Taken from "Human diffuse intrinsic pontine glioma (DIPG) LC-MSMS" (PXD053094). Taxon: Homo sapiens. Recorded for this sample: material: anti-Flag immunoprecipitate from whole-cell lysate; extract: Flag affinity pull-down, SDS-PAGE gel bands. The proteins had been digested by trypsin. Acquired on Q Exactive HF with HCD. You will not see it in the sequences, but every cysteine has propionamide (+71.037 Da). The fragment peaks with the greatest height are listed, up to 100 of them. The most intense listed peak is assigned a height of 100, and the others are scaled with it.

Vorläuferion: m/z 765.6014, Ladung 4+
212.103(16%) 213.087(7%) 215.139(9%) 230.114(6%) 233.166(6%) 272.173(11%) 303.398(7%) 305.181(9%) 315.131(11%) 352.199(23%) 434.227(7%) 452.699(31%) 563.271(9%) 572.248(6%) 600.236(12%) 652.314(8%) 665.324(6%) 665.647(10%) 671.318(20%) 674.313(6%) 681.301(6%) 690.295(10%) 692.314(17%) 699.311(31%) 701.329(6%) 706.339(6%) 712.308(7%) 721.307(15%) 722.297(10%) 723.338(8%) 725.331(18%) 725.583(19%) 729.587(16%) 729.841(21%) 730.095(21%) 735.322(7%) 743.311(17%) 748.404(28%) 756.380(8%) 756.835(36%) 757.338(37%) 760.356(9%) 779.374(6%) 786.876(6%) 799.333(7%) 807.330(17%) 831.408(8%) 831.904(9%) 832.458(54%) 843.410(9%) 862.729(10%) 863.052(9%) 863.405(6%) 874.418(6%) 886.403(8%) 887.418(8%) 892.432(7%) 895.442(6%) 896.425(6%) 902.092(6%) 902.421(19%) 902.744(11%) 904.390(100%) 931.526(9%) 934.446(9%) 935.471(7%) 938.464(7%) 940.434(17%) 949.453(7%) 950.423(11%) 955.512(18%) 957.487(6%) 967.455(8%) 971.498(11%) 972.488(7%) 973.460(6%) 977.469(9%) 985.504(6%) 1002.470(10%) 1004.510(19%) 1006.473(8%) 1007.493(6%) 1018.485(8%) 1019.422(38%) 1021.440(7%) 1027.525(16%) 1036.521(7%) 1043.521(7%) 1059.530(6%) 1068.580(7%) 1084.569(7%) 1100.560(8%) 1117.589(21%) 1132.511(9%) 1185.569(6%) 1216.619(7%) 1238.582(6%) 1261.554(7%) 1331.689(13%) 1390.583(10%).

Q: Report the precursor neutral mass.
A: From (m/z − 1.00728) × 4 we get 3058.376 Da.

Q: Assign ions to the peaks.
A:
305.181 y3
434.227 y4
452.699 y8^2
563.271 y5
671.318 a7
674.313 y6-H2O
681.301 b7-H2O
692.314 y6
699.311 b7
706.339 y18^3
729.587 y25^4
729.841 y25^4+i
730.095 y25^4+2i
807.330 y7
902.092 y23^3
904.390 y8
1002.470 y17^2
1019.422 y9
1132.511 y10
1261.554 y11
1390.583 y12

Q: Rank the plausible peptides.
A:
* SGPNTQNEDIEKEVKEEIDPDEEESAK (confidence 99%)